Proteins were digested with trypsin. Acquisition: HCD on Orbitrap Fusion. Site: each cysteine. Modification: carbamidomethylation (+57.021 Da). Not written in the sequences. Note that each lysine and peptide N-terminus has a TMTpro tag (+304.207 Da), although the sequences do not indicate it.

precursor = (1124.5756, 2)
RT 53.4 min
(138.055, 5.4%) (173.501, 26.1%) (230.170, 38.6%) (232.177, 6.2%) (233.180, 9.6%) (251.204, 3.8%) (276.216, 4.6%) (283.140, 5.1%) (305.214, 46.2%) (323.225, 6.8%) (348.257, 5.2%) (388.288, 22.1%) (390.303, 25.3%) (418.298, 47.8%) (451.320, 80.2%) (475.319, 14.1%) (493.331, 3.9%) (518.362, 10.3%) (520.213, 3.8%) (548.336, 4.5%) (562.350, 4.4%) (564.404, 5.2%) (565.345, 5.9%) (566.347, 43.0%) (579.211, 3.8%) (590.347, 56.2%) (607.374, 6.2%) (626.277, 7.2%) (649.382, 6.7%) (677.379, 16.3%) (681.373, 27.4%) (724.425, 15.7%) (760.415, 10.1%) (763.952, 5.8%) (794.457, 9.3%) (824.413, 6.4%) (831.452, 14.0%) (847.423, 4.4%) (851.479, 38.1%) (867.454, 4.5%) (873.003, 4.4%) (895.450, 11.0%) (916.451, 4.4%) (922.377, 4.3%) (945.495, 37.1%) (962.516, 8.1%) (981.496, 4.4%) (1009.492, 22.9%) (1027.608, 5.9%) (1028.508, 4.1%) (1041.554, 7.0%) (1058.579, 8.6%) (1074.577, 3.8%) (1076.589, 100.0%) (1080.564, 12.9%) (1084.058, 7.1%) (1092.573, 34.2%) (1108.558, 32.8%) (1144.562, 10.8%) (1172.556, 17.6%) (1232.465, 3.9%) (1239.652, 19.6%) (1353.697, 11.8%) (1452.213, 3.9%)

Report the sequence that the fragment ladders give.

Charge 2+ and m/z 1124.5756 put the neutral mass of the precursor at 2247.137 Da.

Reading the y ions from the C-terminus, with water plus a proton (19.018) as the start:
y1 451.320: +432.302 = K(+304.21)
y2 566.347: +115.027 = D
y3 681.373: +115.026 = D
y4 794.457: +113.084 = L/I
y5 851.479: +57.022 = G
y7 1076.589: +225.110 = a gap that fits P + Q (order open)
y8 1239.652: +163.063 = Y
y9 1353.697: +114.045 = N
Intact peptide (MH+) less the final y ion: 894.45 = a gap that this step does not resolve

b ladder, read from the N-terminal end, beginning with a proton (1.007):
b1 418.298: +417.291 = L/I with the terminal +304.21
b2 475.319: +57.021 = G
b3 590.347: +115.028 = D
b4 677.379: +87.032 = S
b5 824.413: +147.034 = M(+15.99)
b6 895.450: +71.037 = A
b7 1009.492: +114.042 = N
b8 1172.556: +163.064 = Y

The steps fix LGDSM(+15.99)ANY<gap 225.110>GLDDK, where a mass stands for residues that they leave open. Leu and Ile weigh the same, so both are written L.

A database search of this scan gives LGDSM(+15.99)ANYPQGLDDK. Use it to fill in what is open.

Gap 225.110 -> PQ (225.111)
Its calculated mass is 2247.134 Da, and the precursor gives 2247.137.

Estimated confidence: very high, 99%
Peak annotations:
1076.589 → y7
451.320 → y1
590.347 → b3
418.298 → b1
305.214 → cleaved tag
566.347 → y2
851.479 → y5
945.495 → b7-CH4SO
1092.573 → precursor-CH4SO 2+
1108.558 → b8-CH4SO
681.373 → y3
390.303 → a1
1009.492 → b7
1239.652 → y8
1172.556 → b8
677.379 → b4
475.319 → b2
831.452 → b6-CH4SO
1353.697 → y9
895.450 → b6
1144.562 → a8
760.415 → b5-CH4SO
794.457 → y4
1058.579 → y7-H2O
962.516 → y6-NH3
626.277 → int(PQGLDD)
649.382 → a4
824.413 → b5
283.140 → int(PQG)
867.454 → a6
548.336 → y2-H2O
981.496 → a7
562.350 → a3